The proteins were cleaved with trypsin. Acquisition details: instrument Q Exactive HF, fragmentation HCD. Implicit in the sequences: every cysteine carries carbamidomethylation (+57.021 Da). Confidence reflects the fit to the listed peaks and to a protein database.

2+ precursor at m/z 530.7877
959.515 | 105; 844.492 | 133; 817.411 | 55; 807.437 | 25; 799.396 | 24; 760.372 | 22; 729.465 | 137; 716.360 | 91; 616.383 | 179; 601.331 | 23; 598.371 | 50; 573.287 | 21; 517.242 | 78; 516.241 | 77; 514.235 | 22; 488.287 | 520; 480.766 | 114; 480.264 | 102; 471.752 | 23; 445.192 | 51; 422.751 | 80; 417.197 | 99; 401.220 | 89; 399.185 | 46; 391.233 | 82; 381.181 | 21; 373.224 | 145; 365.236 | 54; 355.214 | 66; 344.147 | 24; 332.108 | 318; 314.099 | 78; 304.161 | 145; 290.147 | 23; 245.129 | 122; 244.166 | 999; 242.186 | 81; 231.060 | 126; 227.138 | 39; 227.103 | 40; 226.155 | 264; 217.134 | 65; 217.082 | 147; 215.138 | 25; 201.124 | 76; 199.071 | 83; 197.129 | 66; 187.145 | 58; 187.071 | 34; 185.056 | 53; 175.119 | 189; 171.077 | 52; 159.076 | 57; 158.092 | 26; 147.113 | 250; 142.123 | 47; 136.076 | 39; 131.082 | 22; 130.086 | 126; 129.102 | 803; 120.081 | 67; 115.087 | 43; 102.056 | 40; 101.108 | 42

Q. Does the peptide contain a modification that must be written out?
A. Yes, as follows: deamidation on N2.

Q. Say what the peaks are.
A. imm K = 101.108; imm F = 120.081; y1-H2O+ = 129.102; y1-NH3+ = 130.086; y1+ = 147.113; b2-H2O+ = 199.071; b2+ = 217.082; internal PF-CO = 217.134; y2-H2O+ = 226.155; y2-NH3+ = 227.138; internal N(+0.98)D = 231.060; internal IK = 242.186; y2+ = 244.166; internal PF = 245.129; b3-H2O+ = 314.099; b3+ = 332.108; internal N(+0.98)DI = 344.147; y6++ = 365.236; y3-H2O+ = 373.224; y3+ = 391.233; a4+ = 417.197; y7++ = 422.751; b4+ = 445.192; y8-NH3++ = 471.752; y8++ = 480.264; y8++ isotope = 480.766; y4+ = 488.287; b5+ = 573.287; y5+ = 616.383; y6+ = 729.465; b7-H2O+ = 799.396; b7+ = 817.411; y7+ = 844.492; y8+ = 959.515

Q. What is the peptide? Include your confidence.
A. TN(+0.98)DIKPFPK
Estimated probability: 99%

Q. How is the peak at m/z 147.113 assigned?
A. Identity of m/z 147.113: y1+ - the last residue (K), charge 1+.

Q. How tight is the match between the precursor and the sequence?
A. The m/z should be 530.7873 in theory, so the error is +0.7 ppm.

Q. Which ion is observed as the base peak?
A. The peak at m/z 244.166 is the ion y2+, which here means the last 2 residues (PK), charge 1+.

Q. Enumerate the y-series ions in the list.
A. y1, y2, y3, y4, y5, y6, y7 and y8.